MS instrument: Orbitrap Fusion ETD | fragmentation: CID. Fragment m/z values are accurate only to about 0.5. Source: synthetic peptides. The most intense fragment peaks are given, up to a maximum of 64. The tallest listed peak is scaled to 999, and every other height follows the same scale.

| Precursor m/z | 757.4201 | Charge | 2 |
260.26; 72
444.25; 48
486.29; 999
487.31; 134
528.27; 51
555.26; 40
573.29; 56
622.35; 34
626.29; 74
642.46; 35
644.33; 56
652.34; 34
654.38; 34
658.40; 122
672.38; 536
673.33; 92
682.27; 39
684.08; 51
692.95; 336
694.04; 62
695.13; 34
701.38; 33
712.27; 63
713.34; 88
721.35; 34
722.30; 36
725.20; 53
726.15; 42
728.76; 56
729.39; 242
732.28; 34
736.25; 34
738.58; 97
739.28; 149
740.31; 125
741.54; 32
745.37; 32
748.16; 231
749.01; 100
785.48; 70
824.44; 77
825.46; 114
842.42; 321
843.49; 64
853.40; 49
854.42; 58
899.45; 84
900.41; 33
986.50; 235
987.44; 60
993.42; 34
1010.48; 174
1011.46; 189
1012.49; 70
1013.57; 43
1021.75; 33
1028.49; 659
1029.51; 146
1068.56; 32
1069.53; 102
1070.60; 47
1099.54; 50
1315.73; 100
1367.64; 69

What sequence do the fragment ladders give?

Precursor m/z 757.4201, charge 2+, neutral mass 1512.826 Da.

y series from the C-terminal end, starting value H2O + H+ (19.018):
y2 260.26: +241.24 = a mass that would fit K/Q + L/I
y4 486.29: +226.03 = a mass that would fit E + P, or L/I + L/I
y5 672.38: +186.09 = W
y6 785.48: +113.10 = L/I
y7 899.45: +113.97 = N
y8 986.50: +87.05 = S
y9 1099.54: +113.04 = L/I
y11 1315.73: +216.19 = a mass that would fit D + T, or E + S
The gap from the last y ion to the whole peptide (MH+) is 198.10, which corresponds to a mass that would fit P + T, or V + V

Take a proton (1.007) as the start and read the b series from the N-terminus:
b? 528.27: +527.26 = unidentified residues
b? 729.39: +201.12 = a mass that would fit N + S
b? 842.42: +113.03 = L/I
b? 1028.49: +186.07 = W
b? 1367.64: +339.15 = unidentified residues
End of the b ladder to MH+ - H2O: 128.18 = K/Q

Between the cleavages of b 1367.64 and y 260.26, by the precursor mass: 113.06 = L/I

These steps get as far as (198.10 Da)(216.19 Da)LSNLW(226.03 Da)L(K/Q), leaving the gaps open. L is written for L/I.

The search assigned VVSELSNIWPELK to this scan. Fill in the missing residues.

VV accounts for the 198.10 gap (calc. 198.137).
SE accounts for the 216.19 gap (calc. 216.075).
PE accounts for the 226.03 gap (calc. 226.095).
The peptide's calculated mass is 1512.819 Da.

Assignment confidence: very strong, 99%
Identified fragments: 260.26 -> y2, 486.29 -> y4, 487.31 -> y4+i, 528.27 -> b5, 654.38 -> y5-18, 658.40 -> y11^2, 672.38 -> y5, 673.33 -> y5+i, 701.38 -> a7, 712.27 -> b7-17, 729.39 -> b7, 748.16 -> prec-18^2, 785.48 -> y6, 824.44 -> b8-18, 825.46 -> b8-17, 842.42 -> b8, 843.49 -> b8+i, 899.45 -> y7, 900.41 -> y7+i, 986.50 -> y8, 987.44 -> y8+i, 1010.48 -> b9-18, 1011.46 -> b9-17, 1012.49 -> b9-17+i, 1028.49 -> b9, 1029.51 -> b9+i, 1099.54 -> y9, 1315.73 -> y11, 1367.64 -> b12